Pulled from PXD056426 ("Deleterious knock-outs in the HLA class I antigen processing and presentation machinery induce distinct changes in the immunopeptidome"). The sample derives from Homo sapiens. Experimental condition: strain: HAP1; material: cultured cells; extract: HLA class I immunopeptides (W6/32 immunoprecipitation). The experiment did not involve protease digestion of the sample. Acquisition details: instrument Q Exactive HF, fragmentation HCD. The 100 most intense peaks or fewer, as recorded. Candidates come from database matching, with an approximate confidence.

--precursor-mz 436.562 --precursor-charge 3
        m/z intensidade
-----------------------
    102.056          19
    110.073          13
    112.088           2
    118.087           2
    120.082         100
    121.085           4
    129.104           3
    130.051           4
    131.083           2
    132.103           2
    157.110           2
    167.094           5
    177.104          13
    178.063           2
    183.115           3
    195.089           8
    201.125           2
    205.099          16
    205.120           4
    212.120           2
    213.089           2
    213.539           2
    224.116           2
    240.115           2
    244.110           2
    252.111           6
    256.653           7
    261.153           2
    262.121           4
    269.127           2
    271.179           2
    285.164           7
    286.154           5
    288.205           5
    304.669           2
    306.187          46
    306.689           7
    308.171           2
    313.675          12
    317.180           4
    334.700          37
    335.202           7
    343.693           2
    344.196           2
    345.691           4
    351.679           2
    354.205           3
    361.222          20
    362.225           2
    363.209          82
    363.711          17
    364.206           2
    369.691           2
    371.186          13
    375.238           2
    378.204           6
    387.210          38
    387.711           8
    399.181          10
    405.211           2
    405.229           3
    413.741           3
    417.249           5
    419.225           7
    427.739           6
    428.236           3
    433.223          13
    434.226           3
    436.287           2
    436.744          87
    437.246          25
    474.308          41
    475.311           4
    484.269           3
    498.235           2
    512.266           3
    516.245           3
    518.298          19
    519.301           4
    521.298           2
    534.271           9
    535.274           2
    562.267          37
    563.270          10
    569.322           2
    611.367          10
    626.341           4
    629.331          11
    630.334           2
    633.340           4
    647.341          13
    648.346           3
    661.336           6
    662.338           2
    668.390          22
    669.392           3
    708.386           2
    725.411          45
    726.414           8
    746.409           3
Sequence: REFEVETERL
ID confidence: very strong, 99%
Lower-ranked matches: none found
Modified residues: none
Formula: C56H90N16O20
Matched intensity: 29%
Bond coverage: 8 of 9
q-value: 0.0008
From protein: Colorectal mutant cancer protein (MCC, P23508)
Residues: 394-403
Protein's organism: Homo sapiens
Order taken from the database: R1-E2
Peak annotations:
102.056,imm E
112.088,imm R-NH3
120.082,imm F
121.085,imm F 13C
132.103,y1+
269.127,b2-NH3+
271.179,y2-NH3+
286.154,b2+
288.205,y2+
405.229,a3+
417.249,y3+
433.223,b3+
434.226,b3+ 13C
516.245,ETER internal
518.298,y4+
519.301,y4+ 13C
534.271,a4+
535.274,a4+ 13C
562.267,b4+
563.270,b4+ 13C
629.331,y5-H2O+
630.334,y5-H2O+ 13C
633.340,a5+
647.341,y5+
648.346,y5+ 13C
661.336,b5+
662.338,b5+ 13C
746.409,y6+